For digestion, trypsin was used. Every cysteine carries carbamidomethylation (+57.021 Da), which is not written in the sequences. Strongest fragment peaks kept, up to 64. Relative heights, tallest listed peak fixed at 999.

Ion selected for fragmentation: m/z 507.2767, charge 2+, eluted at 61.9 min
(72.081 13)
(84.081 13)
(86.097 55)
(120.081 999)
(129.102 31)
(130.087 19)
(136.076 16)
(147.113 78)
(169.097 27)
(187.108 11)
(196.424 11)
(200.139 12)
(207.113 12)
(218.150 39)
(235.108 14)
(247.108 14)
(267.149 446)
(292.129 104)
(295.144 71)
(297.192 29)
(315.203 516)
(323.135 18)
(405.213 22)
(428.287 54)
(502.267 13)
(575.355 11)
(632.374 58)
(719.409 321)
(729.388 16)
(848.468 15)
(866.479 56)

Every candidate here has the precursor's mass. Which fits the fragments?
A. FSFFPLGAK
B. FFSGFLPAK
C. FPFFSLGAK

The peptide is FFSGFLPAK (B). The matched b and y ions number 5 for A, 9 for B and 3 for C.

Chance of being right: 0.99
Marked peaks:
y1	147.113
y2	218.150
y3	315.203
y4	428.287
y5	575.355
y6	632.374
y7	719.409
y8	866.479
b2	295.144
y1-H2O	129.102
y1-NH3	130.087
y2-H2O	200.139
y3-H2O	297.192
y8-H2O	848.468
a2	267.149
int PA	169.097
int FS-CO	207.113
int FS	235.108
int FSG	292.129
int SGFL	405.213
Imm-K-NH3	84.081
Imm-L/I	86.097
Imm-F	120.081